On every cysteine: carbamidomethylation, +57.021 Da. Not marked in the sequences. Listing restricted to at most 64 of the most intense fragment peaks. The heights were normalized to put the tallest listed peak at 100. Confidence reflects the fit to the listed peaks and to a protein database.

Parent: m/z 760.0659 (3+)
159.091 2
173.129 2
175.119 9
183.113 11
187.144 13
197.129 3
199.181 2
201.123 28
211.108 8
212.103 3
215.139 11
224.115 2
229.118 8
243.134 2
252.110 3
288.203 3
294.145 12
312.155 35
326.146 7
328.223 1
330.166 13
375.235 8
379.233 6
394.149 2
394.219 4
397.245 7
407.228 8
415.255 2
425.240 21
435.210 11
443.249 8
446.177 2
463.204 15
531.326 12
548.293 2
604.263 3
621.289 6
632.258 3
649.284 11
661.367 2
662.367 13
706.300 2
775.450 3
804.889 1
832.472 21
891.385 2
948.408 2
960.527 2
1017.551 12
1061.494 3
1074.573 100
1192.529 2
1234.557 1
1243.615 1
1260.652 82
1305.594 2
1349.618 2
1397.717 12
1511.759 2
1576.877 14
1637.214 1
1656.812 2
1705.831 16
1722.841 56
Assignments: imm W 159.091; y1 175.119; TL-CO internal 187.144; TL-H2O internal 197.129; a2 201.123; b2-H2O 211.108; PN internal 212.103; TL internal 215.139; NH-CO internal 224.115; b2 229.118; NH internal 252.110; y2 288.203; b3-H2O 312.155; PNN internal 326.146; TLI internal 328.223; b3 330.166; y3 375.235; a4 415.255; b4-H2O 425.240; b4 443.249; PNNH internal 463.204; y5 531.326; PNNHW internal 649.284; y6 662.367; y7 775.450; y15-NH3++ 804.889; y8 832.472; y9 960.527; y10 1017.551; y11 1074.573; b11-H2O 1243.615; y12 1260.652; y13 1397.717; y14 1511.759; y16-NH3 1705.831; y16 1722.841
Interpretation: EVTLIPNNHWGGQGLMGVSIR (confident)
Modifications: none | Chemical formula: C100H160N30O29S | Monoisotopic mass: 2277.1688 Da | Mass error: +3.1 ppm | Intensity explained: 82% | Source protein: Putative golgi reassembly stacking protein 2 (Grasp2) (A0A3Q0KSK0) | Position in protein: 81-101 | Order taken from the database: E1-V2, P6-N7, G17-V18

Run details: Source species: Schistosoma mansoni. Recorded for this sample: material: esophageal fragment; time: adult, 45 days after mouse infection. Cleaved with trypsin.